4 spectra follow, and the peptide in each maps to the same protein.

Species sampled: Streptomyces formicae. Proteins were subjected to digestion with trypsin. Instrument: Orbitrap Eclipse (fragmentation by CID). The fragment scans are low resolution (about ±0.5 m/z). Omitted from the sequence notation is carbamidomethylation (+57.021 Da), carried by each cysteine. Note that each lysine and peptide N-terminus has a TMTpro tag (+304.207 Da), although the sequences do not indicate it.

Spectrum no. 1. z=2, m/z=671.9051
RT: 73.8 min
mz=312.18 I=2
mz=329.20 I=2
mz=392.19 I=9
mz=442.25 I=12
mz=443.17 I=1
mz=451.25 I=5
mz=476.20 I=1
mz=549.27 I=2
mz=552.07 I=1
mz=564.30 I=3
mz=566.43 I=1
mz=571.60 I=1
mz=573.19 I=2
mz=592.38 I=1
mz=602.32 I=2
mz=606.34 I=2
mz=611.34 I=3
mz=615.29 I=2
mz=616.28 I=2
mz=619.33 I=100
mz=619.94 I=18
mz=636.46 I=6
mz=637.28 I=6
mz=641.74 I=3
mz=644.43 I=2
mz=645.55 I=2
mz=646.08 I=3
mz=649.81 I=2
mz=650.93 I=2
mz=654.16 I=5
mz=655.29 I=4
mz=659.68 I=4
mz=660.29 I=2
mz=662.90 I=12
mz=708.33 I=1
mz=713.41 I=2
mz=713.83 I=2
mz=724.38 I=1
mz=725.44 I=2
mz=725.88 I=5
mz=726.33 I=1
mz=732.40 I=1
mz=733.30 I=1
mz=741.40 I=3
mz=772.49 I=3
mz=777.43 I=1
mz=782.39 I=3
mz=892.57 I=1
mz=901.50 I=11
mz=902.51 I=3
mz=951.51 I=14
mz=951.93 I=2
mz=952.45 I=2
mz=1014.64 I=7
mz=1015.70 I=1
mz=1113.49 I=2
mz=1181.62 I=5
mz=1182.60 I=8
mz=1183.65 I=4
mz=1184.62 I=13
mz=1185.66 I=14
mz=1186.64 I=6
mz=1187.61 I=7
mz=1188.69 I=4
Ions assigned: 951.51 y9; 442.25 y4; 662.90 prec-H2O 2+; 901.50 b6; 392.19 b1; 1014.64 b7; 772.49 b5; 741.40 y7; 902.51 b6 isotope; 602.32 b3; 312.18 y3-NH3; 329.20 y3; 443.17 y4 isotope; 1015.70 b7 isotope
Likeliest peptide: SPIGIELPGR
Conf.: 0.99
Could also be: none close

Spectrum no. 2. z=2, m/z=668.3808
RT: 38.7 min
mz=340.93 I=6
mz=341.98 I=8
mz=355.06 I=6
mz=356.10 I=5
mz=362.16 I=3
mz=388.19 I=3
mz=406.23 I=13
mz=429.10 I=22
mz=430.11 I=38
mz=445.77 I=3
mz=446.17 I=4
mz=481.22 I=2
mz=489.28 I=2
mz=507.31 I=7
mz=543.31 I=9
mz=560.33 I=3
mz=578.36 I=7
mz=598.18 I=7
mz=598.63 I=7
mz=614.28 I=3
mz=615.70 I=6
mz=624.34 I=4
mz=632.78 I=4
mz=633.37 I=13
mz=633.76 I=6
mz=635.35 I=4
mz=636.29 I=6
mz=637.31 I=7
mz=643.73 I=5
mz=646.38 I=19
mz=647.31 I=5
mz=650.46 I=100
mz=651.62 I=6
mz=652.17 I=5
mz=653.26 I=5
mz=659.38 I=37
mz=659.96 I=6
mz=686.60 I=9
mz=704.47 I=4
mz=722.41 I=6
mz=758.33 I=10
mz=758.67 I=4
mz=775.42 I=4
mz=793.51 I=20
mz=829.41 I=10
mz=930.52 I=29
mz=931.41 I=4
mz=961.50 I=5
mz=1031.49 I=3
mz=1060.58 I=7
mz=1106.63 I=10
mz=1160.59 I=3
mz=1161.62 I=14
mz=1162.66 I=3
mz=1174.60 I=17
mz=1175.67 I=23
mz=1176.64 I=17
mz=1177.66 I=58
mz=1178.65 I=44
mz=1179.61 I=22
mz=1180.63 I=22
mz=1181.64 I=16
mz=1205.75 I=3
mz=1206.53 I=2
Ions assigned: 659.38 prec-H2O 2+; 930.52 y10; 793.51 b6; 1161.62 b10; 406.23 b1; 829.41 y9; 758.33 y8; 543.31 y5; 1060.58 b9; 507.31 b2; 578.36 b3; 722.41 b5; 961.50 b8; 635.35 b4; 704.47 b5-H2O; 446.17 y4; 931.41 y10 isotope; 775.42 b6-H2O; 614.28 y6; 560.33 b3-H2O; 1162.66 b10 isotope; 489.28 b2-H2O
Likeliest peptide: TTAGSAPAVTR
Conf.: 0.99
Could also be: none close

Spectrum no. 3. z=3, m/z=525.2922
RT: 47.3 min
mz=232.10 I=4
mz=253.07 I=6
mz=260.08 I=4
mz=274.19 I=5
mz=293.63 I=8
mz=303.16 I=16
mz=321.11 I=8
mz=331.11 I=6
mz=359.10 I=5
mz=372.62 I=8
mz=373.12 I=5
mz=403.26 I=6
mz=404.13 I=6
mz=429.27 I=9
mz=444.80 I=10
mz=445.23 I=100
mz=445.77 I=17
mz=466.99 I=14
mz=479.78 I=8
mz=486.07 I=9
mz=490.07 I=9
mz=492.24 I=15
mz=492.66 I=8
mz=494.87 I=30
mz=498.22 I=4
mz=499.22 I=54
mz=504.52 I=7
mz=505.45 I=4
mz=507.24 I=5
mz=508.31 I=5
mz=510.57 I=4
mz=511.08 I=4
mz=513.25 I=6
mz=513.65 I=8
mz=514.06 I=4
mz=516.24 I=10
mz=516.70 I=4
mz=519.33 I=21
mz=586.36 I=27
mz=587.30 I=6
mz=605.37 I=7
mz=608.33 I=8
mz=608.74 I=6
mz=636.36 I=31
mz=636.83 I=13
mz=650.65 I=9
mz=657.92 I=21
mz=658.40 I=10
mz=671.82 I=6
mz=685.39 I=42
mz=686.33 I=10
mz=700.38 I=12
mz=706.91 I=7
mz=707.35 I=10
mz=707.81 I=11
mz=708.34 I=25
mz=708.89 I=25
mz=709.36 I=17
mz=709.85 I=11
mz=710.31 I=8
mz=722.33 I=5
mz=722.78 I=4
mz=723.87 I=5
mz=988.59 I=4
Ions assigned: 445.23 b5 2+; 685.39 y7; 636.36 b9 2+; 494.87 b6 2+; 586.36 y6; 519.33 prec-H2O 3+; 303.16 y3; 700.38 b11 2+; 686.33 y7 isotope; 486.07 b6-H2O 2+; 293.63 y6 2+; 504.52 a2; 671.82 b10 2+; 587.30 y6 isotope; 988.59 b6; 232.10 y2
Likeliest peptide: RAELDVPGEAGR
Conf.: 0.99
Could also be: none close

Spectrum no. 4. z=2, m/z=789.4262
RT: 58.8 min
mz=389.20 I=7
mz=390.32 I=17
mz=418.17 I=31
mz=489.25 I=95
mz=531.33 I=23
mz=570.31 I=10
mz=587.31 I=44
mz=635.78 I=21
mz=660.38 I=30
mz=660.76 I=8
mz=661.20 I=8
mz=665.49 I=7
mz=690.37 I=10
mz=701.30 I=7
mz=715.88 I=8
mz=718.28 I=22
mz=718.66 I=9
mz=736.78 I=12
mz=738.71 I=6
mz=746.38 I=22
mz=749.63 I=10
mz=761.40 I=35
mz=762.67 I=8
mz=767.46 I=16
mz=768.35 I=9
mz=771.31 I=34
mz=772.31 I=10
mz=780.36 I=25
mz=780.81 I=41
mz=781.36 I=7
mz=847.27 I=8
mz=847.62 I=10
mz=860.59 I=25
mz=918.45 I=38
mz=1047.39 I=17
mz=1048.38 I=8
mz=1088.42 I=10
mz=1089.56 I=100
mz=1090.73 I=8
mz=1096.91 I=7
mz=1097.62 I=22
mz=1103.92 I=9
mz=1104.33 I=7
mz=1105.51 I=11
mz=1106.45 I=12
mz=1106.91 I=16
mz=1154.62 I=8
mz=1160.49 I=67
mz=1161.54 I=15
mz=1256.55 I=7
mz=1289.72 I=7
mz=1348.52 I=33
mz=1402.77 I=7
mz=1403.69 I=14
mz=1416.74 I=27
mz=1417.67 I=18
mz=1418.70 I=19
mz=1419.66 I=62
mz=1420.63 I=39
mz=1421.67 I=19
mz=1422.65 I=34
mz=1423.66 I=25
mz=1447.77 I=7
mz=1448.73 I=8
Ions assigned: 1089.56 b7; 489.25 y4; 1160.49 y10; 780.81 prec-H2O 2+; 918.45 y8; 418.17 b1; 660.38 b3; 860.59 b5; 531.33 b2; 718.28 y6; 1047.39 y9; 390.32 a1; 1161.54 y10 isotope; 1403.69 b10; 1090.73 b7 isotope; 847.27 y7; 1048.38 y9 isotope; 701.30 y6-NH3; 1289.72 b9
Likeliest peptide: ILEAENDTVNR
Conf.: 0.99
Could also be: none close

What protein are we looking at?
Trehalose-6-phosphate phosphatase (KY5_7210, A0A291QKY6).

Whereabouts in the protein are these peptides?
TTAGSAPAVTR (226-236), RAELDVPGEAGR (306-317), ILEAENDTVNR (601-611), SPIGIELPGR (776-785).

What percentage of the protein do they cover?
44 of 801 residues covered (5%).